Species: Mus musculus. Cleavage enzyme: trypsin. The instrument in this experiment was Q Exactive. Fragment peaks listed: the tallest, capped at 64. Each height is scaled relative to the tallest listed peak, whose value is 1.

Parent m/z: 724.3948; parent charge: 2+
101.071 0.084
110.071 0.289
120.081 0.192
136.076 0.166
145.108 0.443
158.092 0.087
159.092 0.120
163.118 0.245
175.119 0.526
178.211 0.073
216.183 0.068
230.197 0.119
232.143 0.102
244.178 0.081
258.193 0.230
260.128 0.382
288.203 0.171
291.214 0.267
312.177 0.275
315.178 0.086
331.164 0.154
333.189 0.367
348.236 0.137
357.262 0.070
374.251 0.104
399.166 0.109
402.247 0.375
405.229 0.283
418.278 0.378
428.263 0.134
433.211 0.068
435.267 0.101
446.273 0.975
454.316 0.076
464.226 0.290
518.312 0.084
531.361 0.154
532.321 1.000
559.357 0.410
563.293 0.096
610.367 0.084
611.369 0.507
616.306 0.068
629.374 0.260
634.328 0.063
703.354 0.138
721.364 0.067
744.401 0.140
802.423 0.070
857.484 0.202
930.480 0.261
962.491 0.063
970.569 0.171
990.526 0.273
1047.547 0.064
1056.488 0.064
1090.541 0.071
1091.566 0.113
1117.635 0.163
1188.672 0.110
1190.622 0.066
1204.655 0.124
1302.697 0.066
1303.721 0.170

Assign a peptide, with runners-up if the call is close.
  (itraq4)-IM(ox)LPWDPSGK(itraq4) (99%)

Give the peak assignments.
145.108	intact tag
159.092	Imm-W
230.197	a1
258.193	b1
291.214	y1
348.236	y2
399.166	PWD internal
405.229	b2
435.267	y3
454.316	b3-CH4SO
518.312	b3
532.321	y4
930.480	y7

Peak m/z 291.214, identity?
The m/z 291.214 peak is y1, meaning the last residue (K), charge 1+.

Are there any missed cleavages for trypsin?
Zero missed sites.

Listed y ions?
y1, y2, y3, y4 and y7.

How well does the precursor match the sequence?
Since the calculated m/z is 724.3965, the error works out to -2.4 ppm.